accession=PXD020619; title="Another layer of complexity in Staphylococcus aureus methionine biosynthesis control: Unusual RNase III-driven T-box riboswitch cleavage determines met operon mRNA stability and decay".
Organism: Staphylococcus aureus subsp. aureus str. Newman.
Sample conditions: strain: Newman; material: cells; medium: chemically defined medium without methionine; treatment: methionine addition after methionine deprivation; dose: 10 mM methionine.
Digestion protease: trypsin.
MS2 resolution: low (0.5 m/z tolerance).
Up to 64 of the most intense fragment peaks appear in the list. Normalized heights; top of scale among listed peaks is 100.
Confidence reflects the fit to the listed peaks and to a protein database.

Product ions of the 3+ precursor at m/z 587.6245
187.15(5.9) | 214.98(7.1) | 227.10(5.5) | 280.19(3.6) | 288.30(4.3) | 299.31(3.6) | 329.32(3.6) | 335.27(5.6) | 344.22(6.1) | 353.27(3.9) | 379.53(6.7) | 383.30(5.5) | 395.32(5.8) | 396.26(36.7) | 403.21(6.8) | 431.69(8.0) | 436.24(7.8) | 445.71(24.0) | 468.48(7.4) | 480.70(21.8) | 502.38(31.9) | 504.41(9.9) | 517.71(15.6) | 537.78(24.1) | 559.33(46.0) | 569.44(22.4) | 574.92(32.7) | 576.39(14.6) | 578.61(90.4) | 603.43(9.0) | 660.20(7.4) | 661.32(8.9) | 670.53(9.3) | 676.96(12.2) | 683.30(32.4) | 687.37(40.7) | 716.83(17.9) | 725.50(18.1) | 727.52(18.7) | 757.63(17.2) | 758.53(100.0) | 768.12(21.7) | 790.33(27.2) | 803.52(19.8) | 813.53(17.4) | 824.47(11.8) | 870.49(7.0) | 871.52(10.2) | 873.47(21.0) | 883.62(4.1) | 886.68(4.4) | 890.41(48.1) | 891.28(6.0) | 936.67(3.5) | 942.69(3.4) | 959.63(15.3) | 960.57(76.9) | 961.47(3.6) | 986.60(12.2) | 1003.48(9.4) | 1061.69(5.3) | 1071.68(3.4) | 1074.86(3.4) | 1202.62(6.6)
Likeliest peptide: ANDQLANYIAQYPNR(+10.01) [almost certain]
Modified residues: a heavy SILAC label on R15
Chemical formula: C70[13C]6H115N19[15N]4O25
Monoisotopic mass: 1759.8517 Da
Share of listed intensity explained: 46%
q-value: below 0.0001
Protein match: Amidohydrolase family protein (NWMN_2479, A0A0H3KJ04)
Residues: 93-107
Protein's organism: Staphylococcus aureus
Observed mass: 1759.852 Da
Residues whose order the peaks leave open: A1-A6, N14-R15
Assignments: 280.19 is y4++ | 299.31 is y2 | 344.22 is y5++ | 396.26 is y3 | 436.24 is y7++ | 445.71 is b8++ | 502.38 is b9++ | 517.71 is y8++ | 537.78 is b10++ | 559.33 is y4 | 574.92 is y9++ | 683.30 is b12++ | 687.37 is y5 | 727.52 is b7 | 758.53 is y6 | 871.52 is y7 | 890.41 is b8 | 891.28 is b8 iso1 | 1003.48 is b9 | 1202.62 is b11